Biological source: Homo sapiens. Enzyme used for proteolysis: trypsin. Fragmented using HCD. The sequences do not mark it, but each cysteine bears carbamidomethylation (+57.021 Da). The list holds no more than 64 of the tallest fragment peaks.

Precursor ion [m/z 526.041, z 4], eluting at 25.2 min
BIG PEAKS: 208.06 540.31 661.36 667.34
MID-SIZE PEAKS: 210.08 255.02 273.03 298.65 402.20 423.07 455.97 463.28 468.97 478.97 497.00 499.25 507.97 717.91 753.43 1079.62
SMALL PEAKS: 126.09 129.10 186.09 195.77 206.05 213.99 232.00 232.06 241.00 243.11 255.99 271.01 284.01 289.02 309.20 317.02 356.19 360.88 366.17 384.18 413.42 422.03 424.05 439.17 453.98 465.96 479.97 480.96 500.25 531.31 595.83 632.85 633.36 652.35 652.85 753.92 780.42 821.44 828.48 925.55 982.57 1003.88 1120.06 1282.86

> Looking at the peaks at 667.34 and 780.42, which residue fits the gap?
The peaks are 113.08 apart, matching leucine or isoleucine (L/I) with residue mass 113.08.

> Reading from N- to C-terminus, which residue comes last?
K (lysine).

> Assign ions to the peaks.
y8 828.48, y9 925.55, y9(2+) 463.28, y10 982.57, y11 1079.62, y11(2+) 540.31, y13(2+) 632.85, y14(2+) 661.36, y15(2+) 717.91, y16(2+) 753.43, b4 402.20, b5 499.25, b6(2+) 298.65, b7 667.34, b8 780.42, b21(3+) 652.35, y1-H2O 129.10, y11-H2O(2+) 531.31, y12-NH3(2+) 595.83, y14-NH3(2+) 652.85, b4-H2O 384.18, int. GQ 186.09, int. GGQ 243.11, int. IGGQ 356.19, y13(2+) iso1 633.36

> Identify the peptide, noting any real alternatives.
{"KASDPPAIGGQPGPPAKKEGAK": "99%"}

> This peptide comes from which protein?
Protein Daple (CCDC88C, Q9P219), residues 1702 to 1723.

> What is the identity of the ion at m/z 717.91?
Peak m/z 717.91 -> y15(2+): the last 15 residues (IGGQPGPPAKKEGAK), charge 2+.

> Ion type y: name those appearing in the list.
y8, y9, y10, y11, y13, y14, y15 and y16.